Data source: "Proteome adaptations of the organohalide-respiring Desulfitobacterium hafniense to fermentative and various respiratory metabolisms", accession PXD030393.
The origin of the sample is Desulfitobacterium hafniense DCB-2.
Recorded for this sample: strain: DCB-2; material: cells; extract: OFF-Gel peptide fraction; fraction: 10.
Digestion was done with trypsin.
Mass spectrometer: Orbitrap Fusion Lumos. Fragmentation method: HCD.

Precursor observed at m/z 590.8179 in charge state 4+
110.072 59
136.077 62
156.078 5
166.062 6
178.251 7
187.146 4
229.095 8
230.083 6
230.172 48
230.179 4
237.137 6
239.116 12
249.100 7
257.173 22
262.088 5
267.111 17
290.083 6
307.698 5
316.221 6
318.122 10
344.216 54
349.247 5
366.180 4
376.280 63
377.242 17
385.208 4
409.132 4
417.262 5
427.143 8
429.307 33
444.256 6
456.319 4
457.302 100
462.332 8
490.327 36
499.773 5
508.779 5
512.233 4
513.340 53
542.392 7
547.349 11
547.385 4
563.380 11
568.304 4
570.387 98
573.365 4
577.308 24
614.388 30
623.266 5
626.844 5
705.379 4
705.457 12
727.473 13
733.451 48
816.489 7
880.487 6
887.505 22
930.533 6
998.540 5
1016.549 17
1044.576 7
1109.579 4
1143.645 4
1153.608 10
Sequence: [TMT6plex]-NILYM[Oxidation]NNVHEC[Carbamidomethyl]LTHK[TMT6plex], 0.99
Theoretical neutral mass: 2359.2183 Da; Neutral mass: 2359.242 Da
What each peak is: {"imm H": 110.072, "imm Y": 136.077, "NN internal": 229.095, "whole tag": 230.172, "VH internal": 237.137, "TH internal": 239.116, "HE-H2O internal": 249.100, "y2++": 257.173, "M[Oxidation]N internal": 262.088, "HE internal": 267.111, "EC[Carbamidomethyl] internal": 290.083, "y3++": 307.698, "a1": 316.221, "b1": 344.216, "VHE internal": 366.180, "y1": 376.280, "y7+++": 385.208, "HEC[Carbamidomethyl]-H2O internal": 409.132, "HEC[Carbamidomethyl] internal": 427.143, "a2": 429.307, "y5++": 444.256, "b2": 457.302, "y6-H2O++": 499.773, "y6++": 508.779, "C[Carbamidomethyl]LTH internal": 512.233, "y2": 513.340, "a3": 542.392, "y7-H2O++": 568.304, "b3": 570.387, "y7++": 577.308, "y3": 614.388, "y8++": 626.844, "a4": 705.457, "y4": 727.473, "b4": 733.451, "b5-CH4SO": 816.489, "b5": 880.487, "y5": 887.505, "b6-CH4SO": 930.533, "y6-H2O": 998.540, "y6": 1016.549, "b7-CH4SO": 1044.576, "b8-CH4SO": 1143.645, "y7": 1153.608}